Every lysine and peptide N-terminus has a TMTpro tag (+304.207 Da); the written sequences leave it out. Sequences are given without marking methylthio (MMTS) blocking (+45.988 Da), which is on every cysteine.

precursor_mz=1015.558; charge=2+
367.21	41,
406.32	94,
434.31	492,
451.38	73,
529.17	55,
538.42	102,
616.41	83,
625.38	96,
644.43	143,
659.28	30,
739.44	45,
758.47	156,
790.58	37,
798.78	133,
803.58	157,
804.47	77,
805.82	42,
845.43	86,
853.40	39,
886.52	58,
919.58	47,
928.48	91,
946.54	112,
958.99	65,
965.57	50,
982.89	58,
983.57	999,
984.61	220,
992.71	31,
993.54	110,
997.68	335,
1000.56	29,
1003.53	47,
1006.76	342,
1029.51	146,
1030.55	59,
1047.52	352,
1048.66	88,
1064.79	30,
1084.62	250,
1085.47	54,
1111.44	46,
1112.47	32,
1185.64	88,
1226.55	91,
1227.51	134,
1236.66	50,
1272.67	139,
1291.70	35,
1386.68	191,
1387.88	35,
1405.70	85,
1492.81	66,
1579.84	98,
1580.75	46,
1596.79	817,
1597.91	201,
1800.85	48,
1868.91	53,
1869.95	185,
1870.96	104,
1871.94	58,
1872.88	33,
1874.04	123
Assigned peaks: a1 406.32; b1 434.31; y1 451.38; y2 538.42; a3 616.41; y3 625.38; b3 644.43; y4 739.44; b4 758.47; b5 845.43; y5 886.52; b6-H2O 928.48; b6 946.54; y6-H2O 965.57; y6 983.57; y6 13C 984.61; prec-H2O++ 1006.76; b7-H2O 1029.51; b7 1047.52; b7 13C 1048.66; y7 1084.62; y7 13C 1085.47; y8 1185.64; y9 1272.67; b9 1291.70; y10 1386.68; b10 1405.70; b11 1492.81; b12 1579.84; b12 13C 1580.75; y12 1596.79; y12 13C 1597.91
Possible identities:
1. EPINSTTPFNSSK, 0.99
Mods: only the fixed ones
Calculated monoisotopic mass: 2029.0977 Da
Share of listed intensity explained: 71%
Bonds covered: 11 of 12
From protein: Protein ELYS (AHCTF1, Q8WYP5)
Position in protein: 1070-1082
Species: Homo sapiens
Observed mass: 2029.101 Da
Order not shown by the fragments: P2-I3

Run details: Sample origin: Homo sapiens. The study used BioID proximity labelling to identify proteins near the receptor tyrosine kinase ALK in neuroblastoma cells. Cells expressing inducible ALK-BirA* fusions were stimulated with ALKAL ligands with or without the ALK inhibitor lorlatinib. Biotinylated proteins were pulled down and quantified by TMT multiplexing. The sample: strain: neuroblastoma cell line expressing inducible ALK-BirA*; material: cells; extract: streptavidin pull-down of biotinylated proteins. Enzyme: trypsin. Instrument and fragmentation method: Orbitrap Fusion Lumos, CID. Fragment m/z values are accurate only to about 0.5.